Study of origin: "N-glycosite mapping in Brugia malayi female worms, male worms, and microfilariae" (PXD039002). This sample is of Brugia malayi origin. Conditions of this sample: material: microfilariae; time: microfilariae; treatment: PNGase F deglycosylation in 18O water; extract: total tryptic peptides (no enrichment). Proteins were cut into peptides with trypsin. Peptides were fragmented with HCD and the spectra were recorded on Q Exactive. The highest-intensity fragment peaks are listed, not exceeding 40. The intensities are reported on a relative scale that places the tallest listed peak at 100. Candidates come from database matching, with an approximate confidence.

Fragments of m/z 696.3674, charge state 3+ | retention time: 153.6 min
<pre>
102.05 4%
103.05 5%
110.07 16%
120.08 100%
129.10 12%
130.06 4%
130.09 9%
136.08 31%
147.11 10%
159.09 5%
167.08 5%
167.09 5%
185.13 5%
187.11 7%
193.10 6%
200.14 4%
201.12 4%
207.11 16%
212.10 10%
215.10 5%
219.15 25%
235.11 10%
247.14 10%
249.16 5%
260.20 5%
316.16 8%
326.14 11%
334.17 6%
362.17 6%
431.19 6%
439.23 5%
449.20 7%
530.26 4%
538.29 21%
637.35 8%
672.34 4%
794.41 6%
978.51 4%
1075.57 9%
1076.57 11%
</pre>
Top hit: FVSFVDVFAPNNIVDYIK (confidence 0.99)
Modified residues: none | Molecular formula: C101H147N21O27 | Mass error: +1.4 ppm | Cleavages seen: 9 of 17 | Taxon: Brugia malayi | Measured neutral mass: 2086.080 Da | Order taken from the database: F1-V2, F4-V7, F8-A9, N11-I13, D15-Y16
Marked peaks:
<pre>
102.05 4% <?>
103.05 5% <?>
110.07 16% <?>
120.08 100% <Imm-F>
129.10 12% <y1-H2O+>
130.06 4% <?>
130.09 9% <y1-NH3+>
136.08 31% <Imm-Y>
147.11 10% <y1+>
159.09 5% <?>
167.08 5% <?>
167.09 5% <?>
185.13 5% <?>
187.11 7% <internal VS>
193.10 6% <?>
200.14 4% <?>
201.12 4% <?>
207.11 16% <internal SF-CO>
212.10 10% <internal PN>
215.10 5% <internal VD>
219.15 25% <a2+>
235.11 10% <internal SF>
247.14 10% <b2+>
249.16 5% <?>
260.20 5% <y2+>
316.16 8% <b3-H2O+>
326.14 11% <internal PNN>
334.17 6% <b3+>
362.17 6% <internal FVD>
431.19 6% <?>
439.23 5% <internal PNNI>
449.20 7% <internal SFVD>
530.26 4% <?>
538.29 21% <y4+>
637.35 8% <y5+>
672.34 4% <?>
794.41 6% <b7+>
978.51 4% <y8+>
1075.57 9% <y9+>
1076.57 11% <y9+ isotope>
</pre>